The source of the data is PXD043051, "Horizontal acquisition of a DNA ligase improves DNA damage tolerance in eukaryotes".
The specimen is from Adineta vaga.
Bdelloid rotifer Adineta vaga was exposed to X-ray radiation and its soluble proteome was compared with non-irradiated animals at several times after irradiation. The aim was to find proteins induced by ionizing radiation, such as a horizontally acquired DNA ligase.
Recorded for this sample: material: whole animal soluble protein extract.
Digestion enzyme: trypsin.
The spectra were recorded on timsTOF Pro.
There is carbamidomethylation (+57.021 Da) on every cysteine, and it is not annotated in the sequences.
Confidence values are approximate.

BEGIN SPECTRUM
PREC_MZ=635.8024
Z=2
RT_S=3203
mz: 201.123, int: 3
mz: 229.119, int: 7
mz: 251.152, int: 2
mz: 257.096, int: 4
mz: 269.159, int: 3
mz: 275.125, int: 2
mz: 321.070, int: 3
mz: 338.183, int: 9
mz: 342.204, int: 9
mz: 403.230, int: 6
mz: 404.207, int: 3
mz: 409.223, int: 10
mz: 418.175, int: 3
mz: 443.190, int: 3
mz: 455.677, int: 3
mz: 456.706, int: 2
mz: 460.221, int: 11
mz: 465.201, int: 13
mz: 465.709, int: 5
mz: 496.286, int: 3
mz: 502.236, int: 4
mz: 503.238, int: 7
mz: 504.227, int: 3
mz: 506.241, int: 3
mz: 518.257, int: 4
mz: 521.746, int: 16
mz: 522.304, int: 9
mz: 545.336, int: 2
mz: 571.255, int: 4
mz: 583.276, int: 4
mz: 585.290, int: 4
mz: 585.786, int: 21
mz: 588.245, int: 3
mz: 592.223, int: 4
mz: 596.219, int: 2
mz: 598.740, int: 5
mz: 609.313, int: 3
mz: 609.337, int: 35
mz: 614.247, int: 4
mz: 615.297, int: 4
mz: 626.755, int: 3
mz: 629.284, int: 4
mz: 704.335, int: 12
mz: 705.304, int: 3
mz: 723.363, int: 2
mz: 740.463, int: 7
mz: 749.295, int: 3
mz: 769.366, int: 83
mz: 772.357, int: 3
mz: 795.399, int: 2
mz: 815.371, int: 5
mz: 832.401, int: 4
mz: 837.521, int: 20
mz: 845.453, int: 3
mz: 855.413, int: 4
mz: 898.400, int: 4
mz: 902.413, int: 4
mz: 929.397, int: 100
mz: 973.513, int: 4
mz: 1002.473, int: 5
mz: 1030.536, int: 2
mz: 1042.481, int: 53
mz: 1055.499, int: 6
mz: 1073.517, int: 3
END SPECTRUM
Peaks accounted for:
338.18 → y2+
409.22 → y3+
522.30 → y4+
609.34 → y5+
769.37 → y6+
929.40 → y7+
465.20 → y7++
1042.48 → y8+
521.75 → y8++
229.12 → b2+
342.20 → b3+
502.24 → b4+
749.30 → b6+
201.12 → a2+
321.07 → int CC
Best hit: DILCCSLAYR
Assignment confidence: 99%
Modified residues: only the fixed ones | Elemental formula: C53H87N15O17S2 | Intensity explained: 61% | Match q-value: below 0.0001 | Neutral mass: 1269.590 Da | Order taken from the database: D1-I2, Y9-R10